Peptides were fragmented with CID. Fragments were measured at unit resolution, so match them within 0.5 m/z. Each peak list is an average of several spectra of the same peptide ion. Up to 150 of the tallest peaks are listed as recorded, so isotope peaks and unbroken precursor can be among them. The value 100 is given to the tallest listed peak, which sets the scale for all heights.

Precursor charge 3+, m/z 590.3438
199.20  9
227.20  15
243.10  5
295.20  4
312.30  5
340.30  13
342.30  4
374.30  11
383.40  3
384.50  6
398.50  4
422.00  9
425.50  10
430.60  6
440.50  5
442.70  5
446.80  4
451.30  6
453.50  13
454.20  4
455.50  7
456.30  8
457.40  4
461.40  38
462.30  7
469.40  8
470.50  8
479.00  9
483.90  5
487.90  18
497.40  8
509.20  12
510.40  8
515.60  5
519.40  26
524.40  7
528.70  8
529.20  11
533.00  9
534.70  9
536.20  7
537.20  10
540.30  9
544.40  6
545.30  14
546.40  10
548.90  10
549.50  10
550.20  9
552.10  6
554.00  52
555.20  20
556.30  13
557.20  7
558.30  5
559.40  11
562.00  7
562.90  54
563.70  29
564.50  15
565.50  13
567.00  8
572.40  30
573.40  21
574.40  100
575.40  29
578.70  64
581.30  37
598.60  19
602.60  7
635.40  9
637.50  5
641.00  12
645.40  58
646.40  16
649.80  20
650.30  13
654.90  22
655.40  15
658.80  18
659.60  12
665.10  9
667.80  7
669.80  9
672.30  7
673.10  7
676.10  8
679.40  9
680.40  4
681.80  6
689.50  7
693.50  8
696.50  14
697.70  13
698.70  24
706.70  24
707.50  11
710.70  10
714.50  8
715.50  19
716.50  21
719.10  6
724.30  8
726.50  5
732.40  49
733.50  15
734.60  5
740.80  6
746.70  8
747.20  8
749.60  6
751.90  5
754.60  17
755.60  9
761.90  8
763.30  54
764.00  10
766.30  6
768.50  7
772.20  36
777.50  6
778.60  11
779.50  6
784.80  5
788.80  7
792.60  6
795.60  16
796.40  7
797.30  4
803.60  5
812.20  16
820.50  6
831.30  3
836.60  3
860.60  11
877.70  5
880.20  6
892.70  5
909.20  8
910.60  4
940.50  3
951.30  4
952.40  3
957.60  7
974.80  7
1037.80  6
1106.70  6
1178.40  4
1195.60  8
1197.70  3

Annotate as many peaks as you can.
y3 = 374.30; y4 = 461.40; y5 = 574.40; y6 = 645.40; y7 = 732.40; y8 = 860.60; y9^2 = 487.90; y12^2 = 658.80; y14^2 = 772.20; b2 = 227.20; b3 = 340.30; b4 = 453.50; b6 = 696.50; b7 = 795.60; b9^2 = 519.40; b10^2 = 562.90; b11 = 1195.60; b11^2 = 598.60; b12^2 = 654.90; b13^2 = 698.70; b15^2 = 812.20; b6-NH3 = 679.40; b10-H2O^2 = 554.00; a2 = 199.20; a3 = 312.30; y13^2 or y7-NH3 = 715.50; y4 M+1 = 462.30; y5 M+1 = 575.40; y6 M+1 = 646.40; b6-NH3 M+1 = 680.40; y7 M+1 = 733.50; b7 M+1 = 796.40

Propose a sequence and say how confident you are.
ILLLENVNQSALSNLK (prob. 99%)

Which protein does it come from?
Putative D-3-phosphoglycerate dehydrogenase (SPCC364.07, P87228), residues 58 to 73.

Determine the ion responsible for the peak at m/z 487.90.
The peak at m/z 487.90 is the ion y9^2, which here means the last 9 residues (NQSALSNLK), charge 2+.